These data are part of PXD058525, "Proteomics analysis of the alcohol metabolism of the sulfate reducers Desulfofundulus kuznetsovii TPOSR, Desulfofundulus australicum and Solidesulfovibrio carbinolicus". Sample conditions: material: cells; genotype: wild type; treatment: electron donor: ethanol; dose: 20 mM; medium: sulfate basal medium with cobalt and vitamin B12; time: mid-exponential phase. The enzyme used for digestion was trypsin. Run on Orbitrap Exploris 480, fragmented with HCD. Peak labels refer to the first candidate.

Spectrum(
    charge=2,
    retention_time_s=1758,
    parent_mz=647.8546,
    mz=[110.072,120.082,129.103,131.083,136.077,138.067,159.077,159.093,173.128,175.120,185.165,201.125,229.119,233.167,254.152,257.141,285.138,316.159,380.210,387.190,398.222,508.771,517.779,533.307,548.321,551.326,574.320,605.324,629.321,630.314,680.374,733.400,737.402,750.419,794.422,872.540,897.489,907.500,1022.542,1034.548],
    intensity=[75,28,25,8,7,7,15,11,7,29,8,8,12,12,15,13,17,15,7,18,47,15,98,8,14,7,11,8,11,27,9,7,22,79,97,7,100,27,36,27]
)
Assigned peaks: 175.120 y1 +R, 548.321 y4 +PYL, 750.419 y6 +TT, 897.489 y7 +F, 1034.548 y8 +H, 517.779 y8++, 574.320 y9++ +L, 398.222 b3 +FLH, 508.771 y8-H2O++, 380.210 b3-H2O, 233.167 a2, 257.141 internal HF-CO, 285.138 internal HF, 110.072 H immonium, 120.082 F immonium, 136.077 Y immonium
Best candidate: FLHFTTPYLR (high)
Modified residues: none | Elemental formula: C64H91N15O14 | Calculated mass: 1293.6870 Da | Bonds covered: 6 of 9 | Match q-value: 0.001
Probably co-isolated: ASLDLGGFTGTVR (2+), giving 159.077 b2, 387.190 b4, 533.307 y5, 680.374 y6, 737.402 y7, 794.422 y8, 907.500 y9